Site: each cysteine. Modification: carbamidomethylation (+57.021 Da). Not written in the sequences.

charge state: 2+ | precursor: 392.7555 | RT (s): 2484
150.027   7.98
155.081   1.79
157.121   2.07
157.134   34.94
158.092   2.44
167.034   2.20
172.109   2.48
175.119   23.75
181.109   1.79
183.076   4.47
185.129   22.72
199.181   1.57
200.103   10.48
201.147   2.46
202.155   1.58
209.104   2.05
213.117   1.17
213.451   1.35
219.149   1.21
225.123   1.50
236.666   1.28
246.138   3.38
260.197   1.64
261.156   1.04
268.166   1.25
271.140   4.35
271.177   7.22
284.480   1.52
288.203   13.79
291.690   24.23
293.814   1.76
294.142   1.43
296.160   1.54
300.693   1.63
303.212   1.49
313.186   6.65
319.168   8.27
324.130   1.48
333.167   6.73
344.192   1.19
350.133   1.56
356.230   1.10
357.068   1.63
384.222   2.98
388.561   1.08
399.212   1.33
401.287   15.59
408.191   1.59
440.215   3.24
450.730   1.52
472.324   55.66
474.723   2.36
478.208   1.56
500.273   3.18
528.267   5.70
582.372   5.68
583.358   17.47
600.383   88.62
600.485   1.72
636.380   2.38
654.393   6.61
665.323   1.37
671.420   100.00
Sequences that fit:
#1 IAQAIIR (very high, 99%)
Modifications: none
Elemental formula: C35H65N11O9
Precursor error: -0.3 ppm
Share of listed intensity explained: 77%
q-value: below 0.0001
Protein match: Transcription termination factor Rho (rho, O67031)
Position in protein: 207-213
Protein's organism: Aquifex aeolicus
Peak assignments:
- 175.119: y1
- 288.203: y2
- 401.287: y3
- 472.324: y4
- 236.666: y4^2
- 600.383: y5
- 300.693: y5^2
- 671.420: y6
- 185.129: b2
- 313.186: b3
- 384.222: b4
- 158.092: y1-17
- 271.177: y2-17
- 583.358: y5-17
- 654.393: y6-17
- 296.160: b3-17
- 157.134: a2
- 356.230: a4
- 172.109: AQ-28 internal
- 200.103: AQ internal
- 271.140: AQA internal

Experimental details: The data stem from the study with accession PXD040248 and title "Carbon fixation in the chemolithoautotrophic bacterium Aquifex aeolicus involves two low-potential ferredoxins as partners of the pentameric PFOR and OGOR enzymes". Source organism: Aquifex aeolicus. Digestion enzyme: trypsin. Spectra were recorded on Q Exactive using HCD fragmentation.